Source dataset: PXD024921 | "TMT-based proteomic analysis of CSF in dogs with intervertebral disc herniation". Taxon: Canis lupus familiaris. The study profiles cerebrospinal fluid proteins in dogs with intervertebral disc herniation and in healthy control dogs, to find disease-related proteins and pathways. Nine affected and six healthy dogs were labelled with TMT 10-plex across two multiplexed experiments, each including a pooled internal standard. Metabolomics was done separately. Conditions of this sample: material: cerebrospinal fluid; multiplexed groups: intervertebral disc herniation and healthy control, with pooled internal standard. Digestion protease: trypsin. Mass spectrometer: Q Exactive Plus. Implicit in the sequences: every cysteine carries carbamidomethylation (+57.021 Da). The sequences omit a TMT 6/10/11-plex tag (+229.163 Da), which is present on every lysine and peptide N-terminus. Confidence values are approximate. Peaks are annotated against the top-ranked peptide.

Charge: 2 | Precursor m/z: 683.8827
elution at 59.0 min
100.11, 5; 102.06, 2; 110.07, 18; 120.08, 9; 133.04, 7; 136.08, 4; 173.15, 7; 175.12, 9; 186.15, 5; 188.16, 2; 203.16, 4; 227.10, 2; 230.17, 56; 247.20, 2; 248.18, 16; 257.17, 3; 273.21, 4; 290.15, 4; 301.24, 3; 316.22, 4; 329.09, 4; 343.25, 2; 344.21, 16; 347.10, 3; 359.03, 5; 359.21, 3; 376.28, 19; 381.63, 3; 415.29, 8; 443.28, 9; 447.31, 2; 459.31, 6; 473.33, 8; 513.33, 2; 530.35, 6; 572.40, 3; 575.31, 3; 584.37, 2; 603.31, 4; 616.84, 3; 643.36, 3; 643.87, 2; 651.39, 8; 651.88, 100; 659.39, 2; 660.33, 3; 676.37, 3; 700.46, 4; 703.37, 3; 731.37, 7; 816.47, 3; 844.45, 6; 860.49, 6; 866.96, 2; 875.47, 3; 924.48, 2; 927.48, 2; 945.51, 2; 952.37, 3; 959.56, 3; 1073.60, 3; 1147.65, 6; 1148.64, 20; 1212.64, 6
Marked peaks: 376.28 = y1 | 924.48 = y6 | 344.21 = b1 | 443.28 = b2 | 603.31 = b3 | 660.33 = b4 | 731.37 = b5 | 844.45 = b6 | 459.31 = y2-CH4SO | 700.46 = y5-CH4SO | 860.49 = y6-CH4SO | 959.56 = y7-CH4SO | 316.22 = a1 | 415.29 = a2 | 575.31 = a3 | 703.37 = a5 | 651.88 = precursor-CH4SO²⁺ | 133.04 = imm(C(cam)) | 230.17 = whole tag
Proposed sequence: NVCGALM[Oxidation]K
Posterior probability: 0.99
Other possibilities: n/a
Modified residues: oxidation on M7; Theoretical neutral mass: 1365.7514 Da; Mass error: -0.4 ppm; Matched intensity: 55%; Protein's organism: Canis lupus; Order taken from the database: none